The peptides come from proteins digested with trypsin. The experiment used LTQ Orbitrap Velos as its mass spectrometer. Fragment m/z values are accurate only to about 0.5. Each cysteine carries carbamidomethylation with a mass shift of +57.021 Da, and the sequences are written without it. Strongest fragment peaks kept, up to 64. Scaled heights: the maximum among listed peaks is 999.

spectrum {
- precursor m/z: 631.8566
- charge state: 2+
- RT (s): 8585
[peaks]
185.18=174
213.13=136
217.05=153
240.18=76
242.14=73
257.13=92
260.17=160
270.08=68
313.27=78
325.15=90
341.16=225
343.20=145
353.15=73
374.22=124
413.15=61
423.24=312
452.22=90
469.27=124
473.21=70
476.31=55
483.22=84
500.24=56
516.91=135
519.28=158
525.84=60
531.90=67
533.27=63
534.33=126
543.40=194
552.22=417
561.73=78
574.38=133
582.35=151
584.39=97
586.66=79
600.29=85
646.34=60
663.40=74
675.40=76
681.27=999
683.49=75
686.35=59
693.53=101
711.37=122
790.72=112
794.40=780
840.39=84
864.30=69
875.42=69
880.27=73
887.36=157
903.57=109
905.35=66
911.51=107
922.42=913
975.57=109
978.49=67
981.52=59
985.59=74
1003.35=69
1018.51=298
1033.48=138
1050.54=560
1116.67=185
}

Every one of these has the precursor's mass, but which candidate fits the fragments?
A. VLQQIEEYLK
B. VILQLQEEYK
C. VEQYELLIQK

Choice A, VLQQIEEYLK. Counting the matched b and y ions gives 16 for A, 6 for B and 3 for C.

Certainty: 99%
Peak labels: [(260.17, "y2"), (423.24, "y3"), (552.22, "y4"), (681.27, "y5"), (794.40, "y6"), (922.42, "y7"), (1050.54, "y8"), (525.84, "y8++"), (213.13, "b2"), (341.16, "b3"), (469.27, "b4"), (582.35, "b5"), (711.37, "b6"), (840.39, "b7"), (1003.35, "b8"), (1116.67, "b9"), (242.14, "y2-H2O"), (534.33, "y4-H2O"), (663.40, "y5-H2O"), (905.35, "y7-NH3"), (1033.48, "y8-NH3"), (516.91, "y8-H2O++"), (452.22, "b4-NH3"), (985.59, "b8-H2O"), (185.18, "a2"), (313.27, "a3")]